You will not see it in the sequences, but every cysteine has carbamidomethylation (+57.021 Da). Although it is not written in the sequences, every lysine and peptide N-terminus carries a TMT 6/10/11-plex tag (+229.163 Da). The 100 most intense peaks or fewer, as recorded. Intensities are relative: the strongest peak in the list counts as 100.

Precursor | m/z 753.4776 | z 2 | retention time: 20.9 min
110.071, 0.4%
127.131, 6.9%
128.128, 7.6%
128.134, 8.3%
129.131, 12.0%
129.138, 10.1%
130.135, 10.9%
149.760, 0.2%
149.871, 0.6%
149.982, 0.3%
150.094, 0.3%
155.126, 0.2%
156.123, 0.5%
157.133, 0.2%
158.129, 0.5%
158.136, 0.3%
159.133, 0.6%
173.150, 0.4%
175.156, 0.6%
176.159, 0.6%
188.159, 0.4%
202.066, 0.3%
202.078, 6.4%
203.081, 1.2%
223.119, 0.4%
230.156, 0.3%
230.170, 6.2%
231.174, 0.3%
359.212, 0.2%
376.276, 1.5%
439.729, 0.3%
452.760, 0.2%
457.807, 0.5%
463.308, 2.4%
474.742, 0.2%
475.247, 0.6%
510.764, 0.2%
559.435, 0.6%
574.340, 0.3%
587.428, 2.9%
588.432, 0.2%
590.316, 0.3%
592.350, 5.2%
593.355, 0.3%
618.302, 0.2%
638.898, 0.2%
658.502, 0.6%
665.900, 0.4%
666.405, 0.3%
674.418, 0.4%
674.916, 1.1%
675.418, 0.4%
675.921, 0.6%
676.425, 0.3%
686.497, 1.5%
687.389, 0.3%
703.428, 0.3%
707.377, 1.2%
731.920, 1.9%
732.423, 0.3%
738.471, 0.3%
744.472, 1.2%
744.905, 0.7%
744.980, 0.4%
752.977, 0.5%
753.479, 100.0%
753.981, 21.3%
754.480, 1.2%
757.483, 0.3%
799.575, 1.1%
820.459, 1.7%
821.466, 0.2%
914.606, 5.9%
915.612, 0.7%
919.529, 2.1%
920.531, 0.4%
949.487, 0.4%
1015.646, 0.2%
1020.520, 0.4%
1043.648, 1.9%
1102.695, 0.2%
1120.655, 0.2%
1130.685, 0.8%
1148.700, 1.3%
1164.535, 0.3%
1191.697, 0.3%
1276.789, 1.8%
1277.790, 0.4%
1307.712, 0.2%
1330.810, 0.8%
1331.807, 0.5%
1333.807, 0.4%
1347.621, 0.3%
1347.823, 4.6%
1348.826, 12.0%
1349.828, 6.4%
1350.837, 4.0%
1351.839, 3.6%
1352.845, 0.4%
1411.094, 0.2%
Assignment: KVLDESK
Match confidence: very strong, 99%
Modifications: only the fixed ones | Elemental formula: C59[13C]12H123N12[15N]3O19 | Theoretical neutral mass: 1504.9433 Da | Share of listed intensity explained: 77% | Bonds covered: 6 of 6 | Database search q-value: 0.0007 | Precursor neutral mass: 1504.941 Da
Assignments: 127.13 -> reporter ion | 128.13 -> reporter ion | 128.13 -> reporter ion | 129.13 -> reporter ion | 129.14 -> reporter ion | 130.14 -> reporter ion | 230.17 -> whole tag | 231.17 -> whole tag isotope | 376.28 -> y1 | 457.81 -> b4^2 | 463.31 -> y2 | 559.44 -> a1 | 574.34 -> y3-18 | 587.43 -> b1 | 588.43 -> b1 isotope | 592.35 -> y3 | 593.36 -> y3 isotope | 658.50 -> a2 | 686.50 -> b2 | 707.38 -> y4 | 744.47 -> p-18^2 | 744.98 -> p-18^2 isotope | 753.48 -> p^2 | 753.98 -> p^2 isotope | 754.48 -> p^2 2nd isotope | 799.58 -> b3 | 820.46 -> y5 | 821.47 -> y5 isotope | 914.61 -> b4 | 915.61 -> b4 isotope | 919.53 -> y6 | 920.53 -> y6 isotope | 1043.65 -> b5 | 1130.69 -> b6

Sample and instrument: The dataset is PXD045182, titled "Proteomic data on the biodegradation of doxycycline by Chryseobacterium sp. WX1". The analysed material came from Chryseobacterium sp. P567. For digestion, trypsin was used. How were the spectra acquired? On Orbitrap Exploris 480, using HCD.